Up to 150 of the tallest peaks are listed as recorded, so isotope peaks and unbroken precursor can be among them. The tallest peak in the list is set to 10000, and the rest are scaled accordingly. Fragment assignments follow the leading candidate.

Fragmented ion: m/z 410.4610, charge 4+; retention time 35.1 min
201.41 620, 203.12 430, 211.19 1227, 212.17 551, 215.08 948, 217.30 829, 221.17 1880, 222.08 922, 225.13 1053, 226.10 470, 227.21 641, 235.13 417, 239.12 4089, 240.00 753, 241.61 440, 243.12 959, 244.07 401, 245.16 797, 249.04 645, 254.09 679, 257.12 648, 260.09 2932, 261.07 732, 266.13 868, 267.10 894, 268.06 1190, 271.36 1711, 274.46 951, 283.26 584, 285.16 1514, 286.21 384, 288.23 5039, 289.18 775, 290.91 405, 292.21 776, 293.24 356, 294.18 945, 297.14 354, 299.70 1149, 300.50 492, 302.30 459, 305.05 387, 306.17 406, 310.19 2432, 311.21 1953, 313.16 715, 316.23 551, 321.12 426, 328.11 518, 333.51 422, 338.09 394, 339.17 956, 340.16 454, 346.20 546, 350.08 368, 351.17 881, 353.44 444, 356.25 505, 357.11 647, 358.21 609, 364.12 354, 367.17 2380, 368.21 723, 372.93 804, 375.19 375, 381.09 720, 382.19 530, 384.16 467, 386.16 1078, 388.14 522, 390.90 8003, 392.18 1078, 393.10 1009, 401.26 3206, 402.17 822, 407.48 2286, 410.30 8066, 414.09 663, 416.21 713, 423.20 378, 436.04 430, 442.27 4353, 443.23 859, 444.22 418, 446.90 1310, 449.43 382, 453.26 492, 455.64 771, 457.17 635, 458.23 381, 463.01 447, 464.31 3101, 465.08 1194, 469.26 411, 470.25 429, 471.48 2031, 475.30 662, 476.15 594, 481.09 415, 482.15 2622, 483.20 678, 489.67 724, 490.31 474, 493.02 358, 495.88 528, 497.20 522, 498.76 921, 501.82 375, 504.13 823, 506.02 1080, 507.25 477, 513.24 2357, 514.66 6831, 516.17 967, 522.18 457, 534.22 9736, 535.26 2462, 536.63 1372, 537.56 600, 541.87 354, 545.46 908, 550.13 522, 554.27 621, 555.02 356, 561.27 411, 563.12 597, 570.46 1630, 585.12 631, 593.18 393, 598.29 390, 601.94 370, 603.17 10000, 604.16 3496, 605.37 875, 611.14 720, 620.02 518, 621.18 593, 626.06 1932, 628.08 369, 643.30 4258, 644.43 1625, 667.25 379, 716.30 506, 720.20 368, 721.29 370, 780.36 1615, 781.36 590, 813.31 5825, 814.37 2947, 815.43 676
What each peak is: y2 +IR 288.23; y3 +L 401.26; y5 +EL 643.30; y6^2 +H 390.90; y7^2 +F 464.31; y8^2 +T 514.66; b2 +TH 239.12; b3 +Q 367.17; b4 +D 482.15; b8^2 498.76; a3 339.17; b3+i 368.21; y3+i 402.17; b4+i 483.20; y5+i 644.43
Leading candidate: THQDETFHELLIR (99%)
Protein match: Plipastatin synthase subunit E (ppsE, O31827); Protein positions: 316-328; Neutral mass: 1637.815 Da; Order taken from the database: T1-H2, E9-L10, I12-R13

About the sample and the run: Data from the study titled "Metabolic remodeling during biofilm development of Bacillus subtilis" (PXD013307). The sample was prepared from Bacillus subtilis subsp. subtilis NCIB 3610 = ATCC 6051 = DSM 10. Sample conditions: strain: NCIB 3610; material: pellicle biofilm cells; time: 28 h. Proteolysis: trypsin. Fragmentation was done with HCD. Fragment masses are of low resolution, good to about 0.5 m/z.